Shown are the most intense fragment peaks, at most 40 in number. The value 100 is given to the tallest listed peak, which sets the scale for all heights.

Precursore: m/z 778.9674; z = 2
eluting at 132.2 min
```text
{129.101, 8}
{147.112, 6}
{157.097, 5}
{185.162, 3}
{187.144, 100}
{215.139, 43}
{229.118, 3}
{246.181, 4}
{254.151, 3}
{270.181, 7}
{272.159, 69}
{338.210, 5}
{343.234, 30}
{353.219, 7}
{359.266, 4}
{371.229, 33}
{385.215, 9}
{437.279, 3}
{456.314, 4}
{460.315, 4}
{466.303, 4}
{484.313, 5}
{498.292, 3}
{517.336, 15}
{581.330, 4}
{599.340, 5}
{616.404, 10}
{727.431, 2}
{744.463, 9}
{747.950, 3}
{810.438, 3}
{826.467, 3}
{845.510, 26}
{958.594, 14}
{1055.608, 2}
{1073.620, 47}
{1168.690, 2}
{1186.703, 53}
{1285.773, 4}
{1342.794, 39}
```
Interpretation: TIGVIDLTQVGTLVK (99%)
Modified residues: none; Calculated mass: 1555.9185 Da; Precursor error: +1.1 ppm; Matched intensity: 94%; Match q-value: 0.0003; Observed mass: 1555.920 Da; Order taken from the database: T1-I2
Assignments:
129.101	y1-18
147.112	y1
157.097	int. GV
187.144	a2
215.139	b2
229.118	int. ID
246.181	y2
254.151	b3-18
270.181	int. IGV
272.159	b3
343.234	a4
353.219	b4-18
359.266	y3
371.229	b4
460.315	y4
466.303	b5-18
484.313	b5
517.336	y5
581.330	b6-18
599.340	b6
616.404	y6
727.431	y7-17
744.463	y7
845.510	y8
958.594	y9
1055.608	y10-18
1073.620	y10
1168.690	y11-18
1186.703	y11
1285.773	y12
1342.794	y13

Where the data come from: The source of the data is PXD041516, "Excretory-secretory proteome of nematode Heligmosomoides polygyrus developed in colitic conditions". The biological material was derived from Heligmosomoides polygyrus bakeri. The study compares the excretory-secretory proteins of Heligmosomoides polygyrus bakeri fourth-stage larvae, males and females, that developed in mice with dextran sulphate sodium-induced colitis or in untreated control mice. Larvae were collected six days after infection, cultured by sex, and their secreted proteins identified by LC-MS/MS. Conditions of this sample: material: excretory-secretory products; time: L4 stage (6 days post infection). The protease used was trypsin. The data come from LTQ Orbitrap Elite.